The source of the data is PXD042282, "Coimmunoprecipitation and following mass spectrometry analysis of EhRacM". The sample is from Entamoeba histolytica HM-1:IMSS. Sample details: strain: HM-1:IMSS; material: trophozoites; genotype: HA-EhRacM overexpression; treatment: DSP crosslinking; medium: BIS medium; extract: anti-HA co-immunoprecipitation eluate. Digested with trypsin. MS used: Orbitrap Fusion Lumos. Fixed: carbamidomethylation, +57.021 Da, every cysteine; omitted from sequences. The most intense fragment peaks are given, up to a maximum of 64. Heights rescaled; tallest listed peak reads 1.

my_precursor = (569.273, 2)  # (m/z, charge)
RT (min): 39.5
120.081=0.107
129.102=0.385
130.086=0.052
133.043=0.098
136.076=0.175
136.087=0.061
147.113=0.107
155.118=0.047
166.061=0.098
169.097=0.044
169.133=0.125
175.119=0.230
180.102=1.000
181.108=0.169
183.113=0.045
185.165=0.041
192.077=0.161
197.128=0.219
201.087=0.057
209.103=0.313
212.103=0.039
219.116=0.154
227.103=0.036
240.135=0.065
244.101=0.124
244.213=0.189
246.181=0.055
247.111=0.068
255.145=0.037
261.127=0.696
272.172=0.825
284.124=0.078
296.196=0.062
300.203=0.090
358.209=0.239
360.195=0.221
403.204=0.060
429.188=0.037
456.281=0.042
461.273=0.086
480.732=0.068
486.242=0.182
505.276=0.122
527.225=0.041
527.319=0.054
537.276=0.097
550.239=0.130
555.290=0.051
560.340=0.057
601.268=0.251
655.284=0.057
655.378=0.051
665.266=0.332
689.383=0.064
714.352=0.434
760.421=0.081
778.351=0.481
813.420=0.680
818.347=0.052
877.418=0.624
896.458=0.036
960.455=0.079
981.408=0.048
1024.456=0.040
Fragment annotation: 175.119 (y1); 403.204 (y3); 550.239 (y4); 665.266 (y5); 778.351 (y6); 877.418 (y7); 1024.456 (y8); 261.127 (b2); 360.195 (b3); 486.242 (y4-64); 601.268 (y5-64); 714.352 (y6-64); 813.420 (y7-64); 960.455 (y8-64); 197.128 (b2-64); 296.196 (b3-64); 537.276 (precursor-64^2)
Top hit: LM[Oxidation]VLDM[Oxidation]NNR [near certain, 99%]
Mods: oxidation on M2 and oxidation on M6
Calculated monoisotopic mass: 1136.5318 Da
Matched intensity: 44%
Bond coverage: 7 of 8
Precursor neutral mass: 1136.531 Da